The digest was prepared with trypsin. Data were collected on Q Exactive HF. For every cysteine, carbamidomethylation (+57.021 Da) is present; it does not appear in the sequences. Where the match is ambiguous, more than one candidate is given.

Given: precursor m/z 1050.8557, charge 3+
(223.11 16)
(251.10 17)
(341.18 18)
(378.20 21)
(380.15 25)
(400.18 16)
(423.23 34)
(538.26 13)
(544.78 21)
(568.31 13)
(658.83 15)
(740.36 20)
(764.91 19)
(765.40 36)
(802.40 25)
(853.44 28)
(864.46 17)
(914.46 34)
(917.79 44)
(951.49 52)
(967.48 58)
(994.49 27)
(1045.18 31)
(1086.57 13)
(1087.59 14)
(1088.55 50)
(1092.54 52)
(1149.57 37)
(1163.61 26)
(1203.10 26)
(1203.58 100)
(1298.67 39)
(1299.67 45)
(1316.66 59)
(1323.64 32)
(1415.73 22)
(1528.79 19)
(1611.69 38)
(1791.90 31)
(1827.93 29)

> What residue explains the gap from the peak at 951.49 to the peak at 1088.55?
The match is histidine (H): gap 137.06, residue mass 137.06.

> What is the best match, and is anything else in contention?
#1 LNGDPDKINPVCPSDLVIDHSVQVDFTR, 99%

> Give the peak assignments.
341.18 internal PDK; 400.18 b4; 423.23 y3; 538.26 y4; 544.78 y9²⁺; 568.31 internal PDKIN; 658.83 y11²⁺; 740.36 b7; 764.91 y13²⁺; 765.40 y6; 853.44 b8; 864.46 y7; 914.46 y16²⁺; 951.49 y8; 967.48 b9; 994.49 y17²⁺; 1045.18 p-NH3³⁺; 1088.55 y9; 1092.54 y19²⁺; 1149.57 y20²⁺; 1163.61 b11; 1203.58 y10; 1316.66 y11; 1323.64 b12; 1415.73 y12; 1528.79 y13; 1827.93 y16

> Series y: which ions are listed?
y3, y4, y6, y7, y8, y9, y10, y11, y12, y13, y16, y17, y19 and y20.